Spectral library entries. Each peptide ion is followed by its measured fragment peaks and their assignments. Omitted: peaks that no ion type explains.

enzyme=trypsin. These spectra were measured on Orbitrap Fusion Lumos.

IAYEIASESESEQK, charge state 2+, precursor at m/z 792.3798
136.076 100 (Y immonium)
157.133 22 (a2)
185.128 36 (b2)
207.113 17 (internal-AY-CO)
235.107 14 (internal-AY)
265.121 19 (internal-YE-CO)
275.172 18 (y2)
293.115 66 (internal-YE)
348.194 19 (b3)
364.153 23 (internal-AYE)
477.229 26 (b4)
491.244 30 (y4)
707.324 34 (y6)
836.367 26 (y7)
923.395 71 (y8)
994.431 97 (y9)
1107.519 60 (y10)
1218.553 20 (y11-H2O)
1236.561 25 (y11)
1399.622 20 (y12)
Chance of being right: 99%